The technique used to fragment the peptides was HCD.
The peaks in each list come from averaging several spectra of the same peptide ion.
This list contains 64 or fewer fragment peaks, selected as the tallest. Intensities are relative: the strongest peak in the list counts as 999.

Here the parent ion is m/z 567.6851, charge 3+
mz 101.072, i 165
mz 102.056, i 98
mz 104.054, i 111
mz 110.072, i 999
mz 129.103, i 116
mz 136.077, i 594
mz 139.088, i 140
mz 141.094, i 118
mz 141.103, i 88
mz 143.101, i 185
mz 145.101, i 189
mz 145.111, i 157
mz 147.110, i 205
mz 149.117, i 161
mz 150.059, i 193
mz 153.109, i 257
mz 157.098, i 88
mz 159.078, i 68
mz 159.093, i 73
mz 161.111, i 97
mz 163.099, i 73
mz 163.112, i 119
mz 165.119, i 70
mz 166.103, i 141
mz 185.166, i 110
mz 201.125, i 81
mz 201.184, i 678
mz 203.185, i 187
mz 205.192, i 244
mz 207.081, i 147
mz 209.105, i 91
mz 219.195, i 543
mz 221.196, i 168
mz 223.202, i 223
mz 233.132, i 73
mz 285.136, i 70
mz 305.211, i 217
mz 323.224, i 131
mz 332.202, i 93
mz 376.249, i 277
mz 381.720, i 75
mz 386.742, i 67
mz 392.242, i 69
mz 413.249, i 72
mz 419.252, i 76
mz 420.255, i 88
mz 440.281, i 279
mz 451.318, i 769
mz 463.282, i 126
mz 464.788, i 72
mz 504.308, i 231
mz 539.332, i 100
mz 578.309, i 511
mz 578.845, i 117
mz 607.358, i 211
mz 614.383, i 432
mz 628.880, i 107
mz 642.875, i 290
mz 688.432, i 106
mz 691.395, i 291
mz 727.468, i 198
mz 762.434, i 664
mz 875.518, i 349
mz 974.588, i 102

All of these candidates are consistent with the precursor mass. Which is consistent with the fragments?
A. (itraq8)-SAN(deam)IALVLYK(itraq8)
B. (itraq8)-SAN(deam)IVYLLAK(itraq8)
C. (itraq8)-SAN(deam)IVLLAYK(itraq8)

Choice A ((itraq8)-SAN(deam)IALVLYK(itraq8)).

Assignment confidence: 99%
Explained peaks: 451.318 -> y1 +K(itraq8) | 614.383 -> y2 +Y | 727.468 -> y3 +L | 392.242 -> b1 +(itraq8)-S | 463.282 -> b2 +A | 578.309 -> b3 +N(deam) | 691.395 -> b4 +I | 762.434 -> b5 +A | 875.518 -> b6 +L | 974.588 -> b7 +V | 136.077 -> imm(Y) | 305.211 -> whole tag